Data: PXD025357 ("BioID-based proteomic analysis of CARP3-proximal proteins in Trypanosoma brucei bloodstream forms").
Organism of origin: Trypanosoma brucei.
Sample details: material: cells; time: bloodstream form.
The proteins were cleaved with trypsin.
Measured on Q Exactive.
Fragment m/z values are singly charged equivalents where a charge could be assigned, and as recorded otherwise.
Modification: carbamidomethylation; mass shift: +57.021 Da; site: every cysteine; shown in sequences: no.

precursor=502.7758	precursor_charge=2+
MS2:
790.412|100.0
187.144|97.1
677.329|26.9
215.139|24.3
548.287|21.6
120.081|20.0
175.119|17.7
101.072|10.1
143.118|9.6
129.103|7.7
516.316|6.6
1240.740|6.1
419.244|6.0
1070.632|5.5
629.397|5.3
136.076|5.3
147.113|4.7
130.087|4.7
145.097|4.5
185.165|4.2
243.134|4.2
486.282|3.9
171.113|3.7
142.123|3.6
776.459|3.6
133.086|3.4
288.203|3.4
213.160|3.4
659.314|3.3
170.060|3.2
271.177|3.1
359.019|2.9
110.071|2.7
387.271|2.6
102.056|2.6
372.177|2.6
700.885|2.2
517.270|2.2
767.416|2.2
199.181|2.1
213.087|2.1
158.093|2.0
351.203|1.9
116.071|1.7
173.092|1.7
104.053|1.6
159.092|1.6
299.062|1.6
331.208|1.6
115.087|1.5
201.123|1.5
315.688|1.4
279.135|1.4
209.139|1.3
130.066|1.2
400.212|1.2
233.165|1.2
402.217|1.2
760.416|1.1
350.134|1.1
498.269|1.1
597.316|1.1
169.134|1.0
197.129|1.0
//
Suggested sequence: TILEEMLR (firm)
PTMs: none
Molecular formula: C43H77N11O14S
Bonds covered: 6 of 7
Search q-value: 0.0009
Protein match: CS domain-containing protein (Tb11.01.3290, Q383D2)
Taxon: Trypanosoma brucei
Precursor neutral mass: 1003.537 Da
Stretches of unproven order: T1-I2
Labelled peaks: 790.412 (y6+) | 187.144 (a2+) | 677.329 (y5+) | 215.139 (b2+) | 548.287 (y4+) | 175.119 (y1+) | 419.244 (y3+) | 243.134 (internal-LE) | 288.203 (y2+) | 659.314 (y5-H2O+) | 271.177 (y2-NH3+) | 102.056 (immonium E) | 372.177 (internal-LEE) | 158.093 (y1-NH3+) | 104.053 (immonium M) | 402.217 (y3-NH3+) | 197.129 (b2-H2O+)